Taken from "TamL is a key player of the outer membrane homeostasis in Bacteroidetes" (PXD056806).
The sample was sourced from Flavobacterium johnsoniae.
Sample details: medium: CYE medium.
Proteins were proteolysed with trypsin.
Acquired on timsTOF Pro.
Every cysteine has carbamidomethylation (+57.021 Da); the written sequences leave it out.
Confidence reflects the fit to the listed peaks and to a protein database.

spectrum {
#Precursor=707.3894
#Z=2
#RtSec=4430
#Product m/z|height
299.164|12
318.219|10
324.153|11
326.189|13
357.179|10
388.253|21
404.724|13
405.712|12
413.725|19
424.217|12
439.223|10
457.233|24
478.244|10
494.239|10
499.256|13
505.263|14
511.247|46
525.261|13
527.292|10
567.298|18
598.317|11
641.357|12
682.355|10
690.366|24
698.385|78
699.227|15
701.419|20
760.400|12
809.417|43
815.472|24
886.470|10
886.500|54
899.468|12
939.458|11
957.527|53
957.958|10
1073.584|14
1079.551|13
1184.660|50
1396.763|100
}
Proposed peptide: QTLNAANLEAAVAK (high, 90%)
PTMs: none
Chemical formula: C60H104N18O21
Monoisotopic mass: 1412.7623 Da
Precursor error: +1.3 ppm
Matched intensity: 52%
Bond coverage: 6 of 13
Species: Flavobacterium johnsoniae
Specificity: one end was not made by the enzyme
Stretches of unproven order: Q1-T2, L3-N4, L8-A10, A11-K14
Annotation:
- y4+, 388.253
- y7+, 701.419
- y8+, 815.472
- y9+, 886.500
- y10+, 957.527
- y12+, 1184.660
- b4+, 457.233
- y11-H2O++, 527.292
- b4-H2O+, 439.223
- b5-NH3+, 511.247
- b8-NH3+, 809.417
- b11-H2O+, 1079.551
- parent-H2O++, 698.385
- NLE internal, 357.179